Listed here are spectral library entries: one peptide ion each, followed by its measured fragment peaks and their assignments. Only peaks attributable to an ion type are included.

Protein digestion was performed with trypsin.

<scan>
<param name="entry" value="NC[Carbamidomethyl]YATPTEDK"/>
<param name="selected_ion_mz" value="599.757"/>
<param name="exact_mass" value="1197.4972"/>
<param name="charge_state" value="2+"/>
<Mz>84.081 87.056 88.040 129.102 130.086 133.043 136.076 147.113 247.084 258.054 262.139 275.081 373.169 391.181 421.117 429.194 438.143 443.175 492.230 571.270 589.282 672.315 690.331 743.355 761.366 906.423 924.432</Mz>
<ab>175 167 231 555 57 103 435 267 186 103 140 880 51 44 57 38 268 177 58 111 1000 46 496 107 707 152 684</ab>
<ion>"K-17 immonium" "a1" "D immonium" "y1-18" "y1-17" "C(cam) immonium" "Y immonium" "y1" "a2" "b2-17" "y2" "b2" "y3-18" "y3" "b3-17" "TPTE internal" "b3" "PTED internal" "y4" "y5-18" "y5" "y6-18" "y6" "y7-18" "y7" "y8-18" "y8"</ion>
</scan>
Reliability: near certain